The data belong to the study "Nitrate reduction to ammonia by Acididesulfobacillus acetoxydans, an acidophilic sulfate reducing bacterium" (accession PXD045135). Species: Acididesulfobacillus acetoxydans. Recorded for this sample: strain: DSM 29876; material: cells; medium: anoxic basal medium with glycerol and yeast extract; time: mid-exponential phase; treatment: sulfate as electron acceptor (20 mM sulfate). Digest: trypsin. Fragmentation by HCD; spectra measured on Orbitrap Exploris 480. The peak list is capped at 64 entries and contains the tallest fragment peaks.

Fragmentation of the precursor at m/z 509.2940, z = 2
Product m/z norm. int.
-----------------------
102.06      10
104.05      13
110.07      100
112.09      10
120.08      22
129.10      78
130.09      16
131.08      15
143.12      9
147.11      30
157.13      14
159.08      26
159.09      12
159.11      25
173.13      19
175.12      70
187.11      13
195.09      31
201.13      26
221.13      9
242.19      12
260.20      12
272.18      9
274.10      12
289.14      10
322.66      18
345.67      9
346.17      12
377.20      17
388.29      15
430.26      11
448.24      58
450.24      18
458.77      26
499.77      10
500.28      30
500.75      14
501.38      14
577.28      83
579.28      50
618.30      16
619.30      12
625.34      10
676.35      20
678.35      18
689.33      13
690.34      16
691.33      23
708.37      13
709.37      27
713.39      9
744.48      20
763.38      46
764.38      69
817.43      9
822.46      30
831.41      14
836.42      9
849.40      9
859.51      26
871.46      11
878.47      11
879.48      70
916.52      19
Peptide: TGDGWLKIK [0.99]
Molecular formula: C47H76N12O13 | Theoretical neutral mass: 1016.5655 Da | Error: +7.8 ppm | Explained intensity: 25% | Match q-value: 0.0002 | Protein: Methionyl-tRNA formyltransferase (fmt, A0A8S0X0T5) | Protein positions: 344-352 | Protein's organism: Acididesulfobacillus acetoxydans
Fragment matches: y1-H2O 129.10; parent-H2O^2 500.28; y1 147.11; y8^2 458.77; b2 159.08; y7 859.51; y6 744.48; y8 916.52; y1-NH3 130.09; a2 131.08; y3 388.29; y4 501.38; b3 274.10; y2 260.20; y2-H2O 242.19; imm W 159.09; y7^2 430.26; b8 871.46
Probably mixed in: M[Oxidation]KDLNAASVEAAMR, charge 3, m/z 508.25; its peaks: y1 175.12; y3 377.20; y4 448.24; y5 577.28; y6 676.35; b6 689.33; y7 763.38